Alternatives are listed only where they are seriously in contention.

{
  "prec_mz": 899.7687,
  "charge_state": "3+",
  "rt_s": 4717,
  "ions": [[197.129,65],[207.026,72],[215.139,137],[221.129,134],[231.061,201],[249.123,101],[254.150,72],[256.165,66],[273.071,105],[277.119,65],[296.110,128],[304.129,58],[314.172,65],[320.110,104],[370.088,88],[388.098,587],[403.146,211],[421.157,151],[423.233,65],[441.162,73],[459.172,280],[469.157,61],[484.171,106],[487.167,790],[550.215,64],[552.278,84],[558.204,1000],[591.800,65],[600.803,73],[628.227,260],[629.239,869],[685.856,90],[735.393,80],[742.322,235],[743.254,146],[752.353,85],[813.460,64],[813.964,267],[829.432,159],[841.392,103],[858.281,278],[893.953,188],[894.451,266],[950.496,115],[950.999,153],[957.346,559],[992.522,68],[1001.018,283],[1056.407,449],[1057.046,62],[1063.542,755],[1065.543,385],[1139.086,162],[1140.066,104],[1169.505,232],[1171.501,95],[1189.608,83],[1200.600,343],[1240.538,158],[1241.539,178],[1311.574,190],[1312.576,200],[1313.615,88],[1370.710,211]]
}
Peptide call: C[Methylthio]GLTFETLESTVGIHPTLAEEFTR
ID confidence: 0.99
Modified residues: methylthio (MMTS) blocking on C1
Molecular formula: C118H185N29O39S2
Calculated monoisotopic mass: 2696.2826 Da
Error: +0.6 ppm
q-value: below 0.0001
Residues whose order the peaks leave open: C1-G2, S10-T11, G13-I14, P16-L18, A19-E20, F22-R24
Peaks accounted for: 207.026 = b2, 314.172 = int. LAE, 320.110 = b3, 403.146 = b4-H2O, 421.157 = b4, 423.233 = y3, 550.215 = b5-H2O, 552.278 = y4, 591.800 = y10-H2O^2, 600.803 = y10^2, 685.856 = y12^2, 735.393 = y13^2, 752.353 = y6, 829.432 = y15^2, 893.953 = y16^2, 894.451 = y16^2 M+1, 950.496 = y17^2, 950.999 = y17^2 M+1, 1001.018 = y18^2, 1063.542 = y9, 1065.543 = y19^2, 1189.608 = y21^2, 1200.600 = y10, 1370.710 = y12

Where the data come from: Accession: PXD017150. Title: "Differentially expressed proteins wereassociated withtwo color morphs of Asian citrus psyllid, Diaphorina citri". Source organism: Diaphorina citri. enzyme=trypsin. Data acquired on Q Exactive.